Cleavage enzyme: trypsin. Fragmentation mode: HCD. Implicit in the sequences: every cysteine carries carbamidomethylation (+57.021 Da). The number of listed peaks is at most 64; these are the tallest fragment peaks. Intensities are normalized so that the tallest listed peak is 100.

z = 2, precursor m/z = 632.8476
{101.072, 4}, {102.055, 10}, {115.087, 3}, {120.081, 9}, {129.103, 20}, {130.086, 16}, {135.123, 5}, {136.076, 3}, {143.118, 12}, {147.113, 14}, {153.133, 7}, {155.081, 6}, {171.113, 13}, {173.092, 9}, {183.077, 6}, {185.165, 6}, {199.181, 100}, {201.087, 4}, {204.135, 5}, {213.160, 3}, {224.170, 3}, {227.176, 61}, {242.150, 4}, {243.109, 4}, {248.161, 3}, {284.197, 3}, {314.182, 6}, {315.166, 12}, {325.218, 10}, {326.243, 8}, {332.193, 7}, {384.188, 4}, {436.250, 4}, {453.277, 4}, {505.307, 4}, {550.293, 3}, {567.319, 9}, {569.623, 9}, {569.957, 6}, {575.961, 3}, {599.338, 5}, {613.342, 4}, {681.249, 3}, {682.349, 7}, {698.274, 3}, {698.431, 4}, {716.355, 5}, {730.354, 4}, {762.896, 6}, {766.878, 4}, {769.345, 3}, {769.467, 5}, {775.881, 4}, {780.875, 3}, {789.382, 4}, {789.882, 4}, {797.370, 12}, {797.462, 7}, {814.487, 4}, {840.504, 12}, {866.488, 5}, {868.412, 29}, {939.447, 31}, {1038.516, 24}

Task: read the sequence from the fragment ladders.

Precursor m/z 632.8476 at 2+ works out to 1263.681 Da neutral mass.

The y-ion series, read from the C-terminus, with a start of 19.018 (water plus a proton):
y1 153.133: +134.115 = K(+6.02)
y2 224.170: +71.037 = A
y3 325.218: +101.048 = T
y4 453.277: +128.059 = Q
y5 567.319: +114.042 = N
y6 682.349: +115.030 = D
y7 797.370: +115.021 = D
y8 868.412: +71.042 = A
y9 939.447: +71.035 = A
y10 1038.516: +99.069 = V
MH+ minus the last y ion: 226.17 = possibly L/I + L/I

Here is the b series, read from the N-terminus and starting from a proton (1.007):
b2 227.176: +226.169 = possibly L/I + L/I
b3 326.243: +99.067 = V

These steps get as far as {226.169}VAADDNQTAK(+6.02), leaving the gaps open.

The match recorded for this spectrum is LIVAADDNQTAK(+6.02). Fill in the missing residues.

LI weighs 226.168, for the gap of 226.169.
Peptide mass: 1263.677 Da (calculated).

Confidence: secure
Marked peaks:
y1	153.133
y2	224.170
y3	325.218
y4	453.277
y5	567.319
y6	682.349
y7	797.370
y8	868.412
y9	939.447
y10	1038.516
b2	227.176
b3	326.243
y1-H2O	135.123
y4-NH3	436.250
y5-NH3	550.293
a2	199.181
int(VA-CO)	143.118
int(TA-H2O)	155.081
int(VA)	171.113
int(TA)	173.092
int(IV-CO)	185.165
int(IV)	213.160
int(VAA)	242.150
int(NQ)	243.109
int(IVA)	284.197
imm(Q)	101.072